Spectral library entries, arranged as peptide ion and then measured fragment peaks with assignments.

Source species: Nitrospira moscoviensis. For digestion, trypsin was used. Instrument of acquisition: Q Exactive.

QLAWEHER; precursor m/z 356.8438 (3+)
84.0446 9 imm(E-H2O)
84.0813 12
86.0966 37 imm(L/I)
91.0577 21
99.0554 5
102.0551 8 imm(E)
110.0711 11 imm(H)
120.0803 8
127.0861 8
129.1018 8
130.0647 8
143.1172 13
147.1126 8
155.0808 6
159.0913 9 imm(W)
161.0951 21
171.1482 6
173.1274 12
175.1188 29 y1
176.1194 10
177.0899 26
183.1485 6
196.1434 7
197.1273 14
211.1439 5
244.1643 10
249.1835 100
258.1220 5
273.1180 5
285.0082 10
286.0089 18
287.0059 12
325.2107 6
359.0272 6
414.1903 7 y6 2+
433.2083 5
441.2180 11 y3
501.3460 6
559.3152 6
570.2573 12 y4
How sure: fairly high